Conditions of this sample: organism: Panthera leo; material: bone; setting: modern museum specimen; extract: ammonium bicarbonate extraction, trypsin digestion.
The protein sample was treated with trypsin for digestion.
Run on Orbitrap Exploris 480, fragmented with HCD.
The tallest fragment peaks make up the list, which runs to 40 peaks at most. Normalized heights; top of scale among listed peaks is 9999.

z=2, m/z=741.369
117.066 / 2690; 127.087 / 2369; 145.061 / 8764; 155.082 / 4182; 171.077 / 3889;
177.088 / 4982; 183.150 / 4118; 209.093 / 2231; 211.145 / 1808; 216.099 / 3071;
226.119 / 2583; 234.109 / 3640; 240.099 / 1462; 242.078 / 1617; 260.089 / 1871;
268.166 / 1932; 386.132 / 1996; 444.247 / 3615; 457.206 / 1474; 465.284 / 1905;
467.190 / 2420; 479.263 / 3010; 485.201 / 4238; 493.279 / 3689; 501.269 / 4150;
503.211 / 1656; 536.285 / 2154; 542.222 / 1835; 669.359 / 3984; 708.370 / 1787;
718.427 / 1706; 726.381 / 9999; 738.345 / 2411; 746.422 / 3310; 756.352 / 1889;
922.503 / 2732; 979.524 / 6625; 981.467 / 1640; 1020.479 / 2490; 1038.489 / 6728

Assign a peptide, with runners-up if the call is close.
#1 GSDGSVGPVGPAGPIGSA: 0.99

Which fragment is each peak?
a2 at 117.066; internal GP-CO at 127.087; b2 at 145.061; internal GP at 155.082; y2 at 177.088; internal PI-CO at 183.150; internal PI at 211.145; y3-H2O at 216.099; internal GPA at 226.119; y3 at 234.109; b3-H2O at 242.078; b3 at 260.089; internal GPI at 268.166; b5-H2O at 386.132; y5 at 444.247; internal PVGPAG at 479.263; b6-H2O at 485.201; internal PAGPIG at 493.279; y6 at 501.269; b6 at 503.211; b7-H2O at 542.222; y8 at 669.359; y9-H2O at 708.370; y9 at 726.381; b9-H2O at 738.345; b9 at 756.352; y11 at 922.503; y12 at 979.524; b12 at 981.467; b13-H2O at 1020.479; b13 at 1038.489